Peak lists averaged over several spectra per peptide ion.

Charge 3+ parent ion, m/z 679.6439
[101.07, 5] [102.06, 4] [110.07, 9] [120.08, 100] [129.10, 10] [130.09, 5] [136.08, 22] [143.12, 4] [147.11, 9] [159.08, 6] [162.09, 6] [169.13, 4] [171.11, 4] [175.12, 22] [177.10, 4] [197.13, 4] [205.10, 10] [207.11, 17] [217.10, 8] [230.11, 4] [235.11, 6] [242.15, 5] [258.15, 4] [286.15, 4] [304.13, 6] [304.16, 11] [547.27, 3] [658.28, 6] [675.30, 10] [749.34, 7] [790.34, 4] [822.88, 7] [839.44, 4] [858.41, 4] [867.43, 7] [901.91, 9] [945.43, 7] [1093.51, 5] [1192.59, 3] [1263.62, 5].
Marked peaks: [(175.12, "y1 +R"), (304.16, "y2 +E"), (675.30, "y5 +NQE"), (790.34, "y6 +D"), (749.34, "y13²⁺"), (822.88, "y14²⁺ +F"), (858.41, "y15²⁺ +A"), (901.91, "y16²⁺ +S"), (945.43, "y17²⁺ +S"), (235.11, "b2 +FS"), (286.15, "y2-H2O"), (658.28, "y5-NH3"), (304.13, "b3-H2O"), (207.11, "a2"), (159.08, "internal SA"), (101.07, "immonium Q"), (102.06, "immonium E"), (120.08, "immonium F")]
Ranking:
  FSSAFSALAETLDNQEER with a sodium ion in place of a proton (+21.982 Da) (unlocalised) | 99%
Organism: Escherichia coli

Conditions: This one is from Escherichia coli. These are HCD spectra.